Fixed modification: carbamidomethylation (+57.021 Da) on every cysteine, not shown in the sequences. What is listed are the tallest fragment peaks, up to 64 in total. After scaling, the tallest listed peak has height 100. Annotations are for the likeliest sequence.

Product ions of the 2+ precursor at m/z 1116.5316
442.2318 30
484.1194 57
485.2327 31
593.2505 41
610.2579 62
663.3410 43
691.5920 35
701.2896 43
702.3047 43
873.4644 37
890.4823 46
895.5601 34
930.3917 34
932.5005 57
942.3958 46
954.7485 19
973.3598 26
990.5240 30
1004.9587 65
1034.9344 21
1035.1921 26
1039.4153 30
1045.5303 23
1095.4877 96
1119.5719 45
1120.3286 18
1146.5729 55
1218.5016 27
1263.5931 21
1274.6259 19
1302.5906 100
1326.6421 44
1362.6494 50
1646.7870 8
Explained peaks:
| m/z | ion |
|---|---|
| 1302.5906 | b13 |
| 1146.5729 | y10 |
| 663.3410 | y5 |
| 873.4644 | y7 |
| 485.2327 | b5 |
| 1045.5303 | y9 |
| 1274.6259 | y11 |
| 1646.7870 | y15 |
Best match: GVAQETDGLSQTDGPLPYLDR
P(correct): 0.90
Next best: none
Monoisotopic mass: 2231.0706 Da
Mass error: -9.8 ppm
Matched intensity: 23%
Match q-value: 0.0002

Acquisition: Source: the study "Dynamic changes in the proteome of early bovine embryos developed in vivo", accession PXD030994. The sample under study is from Bos taurus. The study follows proteome changes across preimplantation development of bovine embryos produced in vivo in superovulated, inseminated donor cows. Pools of embryos at successive stages (8-12 cell, morula, compact morula, blastocyst in these runs) were compared by label-free spectral counting, with pairwise comparisons between consecutive stages. Protease for the digest: trypsin. Acquired on timsTOF Pro.